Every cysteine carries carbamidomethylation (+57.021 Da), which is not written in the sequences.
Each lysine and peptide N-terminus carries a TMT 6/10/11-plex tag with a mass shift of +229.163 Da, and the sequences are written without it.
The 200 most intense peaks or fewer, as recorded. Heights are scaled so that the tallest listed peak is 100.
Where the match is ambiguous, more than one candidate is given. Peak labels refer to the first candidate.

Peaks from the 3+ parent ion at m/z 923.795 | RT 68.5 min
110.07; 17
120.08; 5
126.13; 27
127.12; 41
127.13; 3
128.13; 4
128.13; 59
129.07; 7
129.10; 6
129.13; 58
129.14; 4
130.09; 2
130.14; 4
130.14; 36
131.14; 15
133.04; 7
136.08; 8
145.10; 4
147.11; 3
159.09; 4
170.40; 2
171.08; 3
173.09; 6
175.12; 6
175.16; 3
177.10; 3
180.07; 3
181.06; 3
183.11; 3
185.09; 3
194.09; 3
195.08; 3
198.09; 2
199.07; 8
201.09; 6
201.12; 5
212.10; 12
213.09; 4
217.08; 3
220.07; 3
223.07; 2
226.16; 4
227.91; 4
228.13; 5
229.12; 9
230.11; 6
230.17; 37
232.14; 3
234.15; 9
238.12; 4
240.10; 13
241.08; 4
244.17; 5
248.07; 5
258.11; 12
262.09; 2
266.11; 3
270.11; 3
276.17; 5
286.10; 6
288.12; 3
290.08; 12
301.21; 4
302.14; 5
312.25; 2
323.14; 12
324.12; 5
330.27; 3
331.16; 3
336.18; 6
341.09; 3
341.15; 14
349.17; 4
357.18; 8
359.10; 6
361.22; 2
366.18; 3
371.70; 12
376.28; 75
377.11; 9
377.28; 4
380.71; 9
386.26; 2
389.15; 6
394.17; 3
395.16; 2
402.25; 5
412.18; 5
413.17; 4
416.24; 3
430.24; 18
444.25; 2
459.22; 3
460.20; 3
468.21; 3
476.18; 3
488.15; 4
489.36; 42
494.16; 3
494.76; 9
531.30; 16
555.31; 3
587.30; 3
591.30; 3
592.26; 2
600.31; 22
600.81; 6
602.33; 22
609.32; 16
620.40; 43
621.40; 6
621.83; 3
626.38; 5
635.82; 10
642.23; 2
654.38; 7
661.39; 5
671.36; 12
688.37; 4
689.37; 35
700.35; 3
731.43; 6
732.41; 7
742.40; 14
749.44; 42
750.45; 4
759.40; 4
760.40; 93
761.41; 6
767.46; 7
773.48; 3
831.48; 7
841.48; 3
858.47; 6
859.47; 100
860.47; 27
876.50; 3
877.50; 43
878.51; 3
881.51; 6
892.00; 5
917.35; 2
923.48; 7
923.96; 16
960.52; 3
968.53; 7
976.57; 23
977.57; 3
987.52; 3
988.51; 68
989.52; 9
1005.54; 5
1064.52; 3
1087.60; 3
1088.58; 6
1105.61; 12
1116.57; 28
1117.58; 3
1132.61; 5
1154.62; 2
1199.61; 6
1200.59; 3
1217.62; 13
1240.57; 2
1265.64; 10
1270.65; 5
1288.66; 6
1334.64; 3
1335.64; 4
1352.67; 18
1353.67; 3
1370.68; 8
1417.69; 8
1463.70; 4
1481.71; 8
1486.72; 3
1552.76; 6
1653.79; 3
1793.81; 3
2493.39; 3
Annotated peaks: y1 +K = 376.28, y2 +L = 489.36, y3 +M = 620.40, y4 +E = 749.44, y5 +Q = 877.50, y6 +V = 976.57, y7 +E = 1105.61, y8 +C = 1265.64, y9 +S = 1352.67, y10 +E = 1481.71, y11 +A = 1552.76, y12 +T = 1653.79, b1 +A = 301.21, b2 +T = 402.25, b3 +E = 531.30, b4 +A = 602.33, b5 +S = 689.37, b6 +A = 760.40, b7 +V = 859.47, b8 +E = 988.51, b9 +Q = 1116.57, b10 +T = 1217.62, b11 +A = 1288.66, b12 +E = 1417.69, b15 +SCE = 1793.81, y4-H2O = 731.43, y4-NH3 = 732.41, y7-H2O = 1087.60, y7-NH3 = 1088.58, y9-NH3 = 1335.64, y10-H2O = 1463.70, b5-H2O = 671.36, b6-H2O = 742.40, b10-H2O = 1199.61, b10-NH3 = 1200.59, b11-H2O = 1270.65, b13-H2O = 1486.72, a7 = 831.48, a8 = 960.52, internal TA-CO = 145.10, internal TA = 173.09, internal ES-H2O = 199.07, internal EA = 201.09, internal VE-CO = 201.12, internal QT-H2O = 212.10, internal ES = 217.08, internal SC-CO = 220.07, internal VQ = 228.13, internal VE = 229.12, internal QT = 230.11, internal EQ-H2O = 240.10, internal SC = 248.07, internal EQ = 258.11, internal CE-CO = 262.09, internal EAS-H2O = 270.11, internal EAS = 288.12, internal CE = 290.08, internal TEA = 302.14, internal VEQ = 357.18, internal ESC-H2O = 359.10, internal ESC = 377.11, internal CEV = 389.15, internal SCEV = 476.18, immonium C(cam) = 133.04, cleaved tag = 230.17, reporter ion = 126.13, reporter ion = 127.12, reporter ion = 127.13, reporter ion = 128.13, reporter ion = 128.13, reporter ion = 129.13, reporter ion = 129.14, reporter ion = 130.14, reporter ion = 130.14, reporter ion = 131.14, y1 isotope = 377.28, y3 isotope = 621.40, y4 isotope = 750.45, b6 isotope = 761.41, b7 isotope = 860.47, y5 isotope = 878.51, y6 isotope = 977.57, b8 isotope = 989.52, b9 isotope = 1117.58, y9 isotope = 1353.67
Assignment: ATEASAVEQTAESCEVQEMLK, 99%
Mods: only the fixed ones
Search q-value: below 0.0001
Taxon: Homo sapiens
Neutral mass: 2768.363 Da
Order not fixed by the main ion series: none

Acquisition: Source organism: Homo sapiens. Sample conditions: strain: HEK293; material: cell lysate; treatment: anti-myc co-immunoprecipitation (PMP22 bait); extract: anti-myc immunoprecipitate; method: TMT 6-plex, MudPIT LC-MS/MS. Protease used: trypsin. The peptide ions were fragmented by HCD.